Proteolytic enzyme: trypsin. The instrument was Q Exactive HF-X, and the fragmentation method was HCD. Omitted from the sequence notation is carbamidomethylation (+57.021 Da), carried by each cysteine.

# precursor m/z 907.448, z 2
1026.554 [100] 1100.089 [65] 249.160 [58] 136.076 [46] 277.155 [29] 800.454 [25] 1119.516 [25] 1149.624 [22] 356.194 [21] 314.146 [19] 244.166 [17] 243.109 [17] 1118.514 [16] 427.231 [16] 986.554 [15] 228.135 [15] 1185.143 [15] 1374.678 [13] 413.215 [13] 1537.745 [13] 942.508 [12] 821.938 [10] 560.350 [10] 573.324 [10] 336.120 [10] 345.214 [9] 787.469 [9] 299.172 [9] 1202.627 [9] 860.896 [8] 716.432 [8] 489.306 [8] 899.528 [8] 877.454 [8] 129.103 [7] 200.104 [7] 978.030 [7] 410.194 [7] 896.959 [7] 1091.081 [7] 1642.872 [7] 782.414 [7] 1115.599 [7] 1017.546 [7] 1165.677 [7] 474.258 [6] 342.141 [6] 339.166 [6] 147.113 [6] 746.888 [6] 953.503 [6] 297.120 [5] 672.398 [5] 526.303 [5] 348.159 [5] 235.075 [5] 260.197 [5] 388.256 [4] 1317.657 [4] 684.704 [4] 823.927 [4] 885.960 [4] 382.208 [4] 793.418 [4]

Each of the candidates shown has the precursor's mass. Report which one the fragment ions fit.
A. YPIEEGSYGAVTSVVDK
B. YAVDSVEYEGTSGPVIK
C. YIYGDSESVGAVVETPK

Result: C, YIYGDSESVGAVVETPK.

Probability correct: 99%
Explained peaks:
m/z 129.103: y1-H2O
m/z 136.076: Y immonium
m/z 147.113: y1
m/z 228.135: internal VGA
m/z 244.166: y2
m/z 249.160: a2
m/z 277.155: b2
m/z 336.120: internal YGD
m/z 345.214: y3
m/z 474.258: y4
m/z 573.324: y5
m/z 672.398: y6
m/z 800.454: y8
m/z 899.528: y9
m/z 986.554: y10
m/z 1115.599: y11
m/z 1202.627: y12
m/z 1317.657: y13
m/z 1374.678: y14
m/z 1537.745: y15